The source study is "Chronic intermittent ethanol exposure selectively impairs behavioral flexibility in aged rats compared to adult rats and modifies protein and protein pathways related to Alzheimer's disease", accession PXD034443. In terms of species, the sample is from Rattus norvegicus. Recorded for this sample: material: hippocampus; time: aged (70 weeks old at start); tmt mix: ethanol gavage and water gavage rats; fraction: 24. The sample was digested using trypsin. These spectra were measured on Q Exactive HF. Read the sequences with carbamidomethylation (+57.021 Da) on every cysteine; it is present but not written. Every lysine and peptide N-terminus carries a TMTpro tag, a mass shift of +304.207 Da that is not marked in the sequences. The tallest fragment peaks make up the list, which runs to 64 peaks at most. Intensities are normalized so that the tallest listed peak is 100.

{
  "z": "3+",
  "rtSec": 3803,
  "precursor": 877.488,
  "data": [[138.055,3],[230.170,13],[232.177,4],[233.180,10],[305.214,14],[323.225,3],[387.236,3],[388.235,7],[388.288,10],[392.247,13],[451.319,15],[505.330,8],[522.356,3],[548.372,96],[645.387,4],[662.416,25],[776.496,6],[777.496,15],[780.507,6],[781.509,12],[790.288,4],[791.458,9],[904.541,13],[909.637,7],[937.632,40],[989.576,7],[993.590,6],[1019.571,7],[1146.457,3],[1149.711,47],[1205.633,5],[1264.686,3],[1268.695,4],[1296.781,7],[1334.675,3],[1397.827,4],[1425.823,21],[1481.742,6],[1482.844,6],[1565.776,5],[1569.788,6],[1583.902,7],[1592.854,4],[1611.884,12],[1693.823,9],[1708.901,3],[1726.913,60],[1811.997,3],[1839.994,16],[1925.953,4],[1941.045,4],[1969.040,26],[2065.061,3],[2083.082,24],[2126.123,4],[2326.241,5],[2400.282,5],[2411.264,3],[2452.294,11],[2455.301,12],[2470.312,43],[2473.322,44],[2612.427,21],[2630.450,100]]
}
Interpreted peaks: y1 at 451.319; y2 at 548.372; y3 at 662.416; y4 at 791.458; y5 at 904.541; y6 at 1019.571; y8 at 1205.633; y9 at 1334.675; y10 at 1481.742; y12 at 1693.823; y13 at 2126.123; b1 at 392.247; b2 at 505.330; b3 at 937.632; b5 at 1149.711; b6 at 1296.781; b7 at 1425.823; b8 at 1482.844; b9 at 1611.884; b10 at 1726.913; b11 at 1839.994; b12 at 1969.040; b13 at 2083.082; y3-NH3 at 645.387; b10-H2O at 1708.901; b13-H2O at 2065.061; a3 at 909.637; a7 at 1397.827; a9 at 1583.902; a11 at 1811.997; a12 at 1941.045; parent at 2630.450; intact tag at 305.214
Peptide call: SLKPDFEGEDLENPK
Probability: 99%
Mods: only the fixed ones
Elemental formula: C99[13C]21H191N21[15N]6O37
Explained intensity: 69%
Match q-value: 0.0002
Organism: Rattus norvegicus
Neutral mass: 2629.442 Da
Order taken from the database: P4-D5